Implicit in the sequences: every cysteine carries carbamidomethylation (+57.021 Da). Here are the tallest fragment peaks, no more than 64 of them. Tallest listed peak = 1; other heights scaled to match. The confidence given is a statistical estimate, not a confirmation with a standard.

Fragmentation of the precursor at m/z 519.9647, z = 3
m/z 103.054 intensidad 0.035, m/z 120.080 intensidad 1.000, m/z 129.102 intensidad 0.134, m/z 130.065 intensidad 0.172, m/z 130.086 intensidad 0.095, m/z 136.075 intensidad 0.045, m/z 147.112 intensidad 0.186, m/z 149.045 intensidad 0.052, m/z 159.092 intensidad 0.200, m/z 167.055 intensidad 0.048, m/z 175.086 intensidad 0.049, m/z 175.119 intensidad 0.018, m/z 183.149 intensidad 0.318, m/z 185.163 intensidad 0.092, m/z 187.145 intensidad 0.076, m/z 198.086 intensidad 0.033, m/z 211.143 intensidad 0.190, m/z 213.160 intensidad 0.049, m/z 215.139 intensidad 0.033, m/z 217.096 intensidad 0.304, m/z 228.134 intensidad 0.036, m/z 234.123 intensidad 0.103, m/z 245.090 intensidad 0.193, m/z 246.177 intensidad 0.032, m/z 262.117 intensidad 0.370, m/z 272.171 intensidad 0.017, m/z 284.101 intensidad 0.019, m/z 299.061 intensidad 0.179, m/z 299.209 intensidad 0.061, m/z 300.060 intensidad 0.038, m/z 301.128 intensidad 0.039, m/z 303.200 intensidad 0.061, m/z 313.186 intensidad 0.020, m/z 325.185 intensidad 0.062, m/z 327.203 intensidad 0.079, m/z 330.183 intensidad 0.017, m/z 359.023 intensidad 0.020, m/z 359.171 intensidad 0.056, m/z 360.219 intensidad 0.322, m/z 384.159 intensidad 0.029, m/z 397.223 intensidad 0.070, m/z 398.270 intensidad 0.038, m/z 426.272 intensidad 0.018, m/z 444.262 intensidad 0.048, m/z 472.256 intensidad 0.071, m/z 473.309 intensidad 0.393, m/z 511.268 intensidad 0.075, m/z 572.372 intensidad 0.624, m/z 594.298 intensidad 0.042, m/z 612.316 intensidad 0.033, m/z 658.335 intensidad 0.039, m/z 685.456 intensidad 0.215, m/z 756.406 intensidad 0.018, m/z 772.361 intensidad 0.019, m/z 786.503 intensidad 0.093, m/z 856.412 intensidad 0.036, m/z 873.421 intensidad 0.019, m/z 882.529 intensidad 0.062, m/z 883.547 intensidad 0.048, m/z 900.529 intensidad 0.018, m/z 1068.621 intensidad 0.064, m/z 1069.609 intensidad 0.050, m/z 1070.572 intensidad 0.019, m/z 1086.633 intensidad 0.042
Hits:
* FNPLWNTLVLGGVK: 99%
Calculated mass: 1556.8715 Da; Precursor mass error: +0.5 ppm; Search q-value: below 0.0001; Precursor neutral mass: 1556.872 Da; Order taken from the database: F1-N2
What each peak is: immonium F 120.080; y6 572.372; y5 473.309; b2 262.117; y4 360.219; internal PL-CO 183.149; y7 685.456; immonium W 159.092; b2-NH3 245.090; internal PL 211.143; y1 147.112; y1-H2O 129.102; a2 234.123; y1-NH3 130.086; y8 786.503; internal LV-CO 185.163; internal VLGG 327.203; internal TL-CO 187.145; b4 472.256; internal PLW 397.223; y10-H2O 1068.621; y9-H2O 882.529; internal NPL 325.185; y3 303.200; b3 359.171; y10-NH3 1069.609; internal LV 213.160; y10 1086.633; b5 658.335; internal WN 301.128; b7-NH3 856.412; internal LGG 228.134; internal TL 215.139; y2 246.177; b6 772.361; b7 873.421; y9 900.529

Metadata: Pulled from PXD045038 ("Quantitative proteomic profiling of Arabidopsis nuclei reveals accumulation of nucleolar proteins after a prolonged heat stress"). Material from Arabidopsis thaliana was analysed. Conditions of this sample: strain: Col-0; material: seedling nuclei; time: 15-day-old seedlings; medium: MS medium with 1% sucrose; extract: nuclear protein extract. enzyme=trypsin. Mass spectrometer used: Q Exactive Plus.